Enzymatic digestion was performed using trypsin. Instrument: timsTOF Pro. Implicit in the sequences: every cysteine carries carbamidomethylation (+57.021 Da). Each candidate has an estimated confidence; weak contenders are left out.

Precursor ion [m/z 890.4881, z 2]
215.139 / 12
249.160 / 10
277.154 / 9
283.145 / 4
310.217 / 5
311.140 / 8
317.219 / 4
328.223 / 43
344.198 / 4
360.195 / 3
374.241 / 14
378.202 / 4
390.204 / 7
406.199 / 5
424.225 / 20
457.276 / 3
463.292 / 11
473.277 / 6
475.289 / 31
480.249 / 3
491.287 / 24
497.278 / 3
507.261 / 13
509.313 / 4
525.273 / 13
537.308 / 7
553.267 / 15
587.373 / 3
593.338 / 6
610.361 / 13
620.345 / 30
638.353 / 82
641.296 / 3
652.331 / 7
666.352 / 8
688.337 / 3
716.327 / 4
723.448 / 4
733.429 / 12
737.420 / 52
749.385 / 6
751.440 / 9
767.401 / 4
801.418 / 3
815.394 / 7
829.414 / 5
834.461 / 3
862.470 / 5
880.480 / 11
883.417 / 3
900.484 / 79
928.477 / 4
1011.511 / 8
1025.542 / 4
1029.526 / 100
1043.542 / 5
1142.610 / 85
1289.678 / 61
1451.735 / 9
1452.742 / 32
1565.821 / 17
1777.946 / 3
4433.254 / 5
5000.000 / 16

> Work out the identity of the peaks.
215.14 b2
249.16 internal-LY-CO
277.15 internal-LY
283.15 internal-YF-CO
311.14 internal-YF
317.22 y3
328.22 b3
374.24 y4
390.20 internal-FLE
406.20 internal-LEY
424.23 internal-LYF
457.28 y5-H2O
463.29 a4
473.28 b4-H2O
475.29 y5
491.29 b4
537.31 internal-ILYF
553.27 internal-YFLE
610.36 a5
620.35 b5-H2O
638.35 b5
723.45 a6
733.43 b6-H2O
737.42 y7
751.44 b6
862.47 b7-H2O
880.48 b7
900.48 y8
1011.51 y9-H2O
1025.54 b8-H2O
1029.53 y9
1043.54 b8
1142.61 b9
1289.68 y11
1452.74 y12
1565.82 y13

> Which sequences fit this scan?
TILYFLEYVYTGGIK
Posterior probability: 99%

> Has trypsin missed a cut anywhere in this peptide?
None.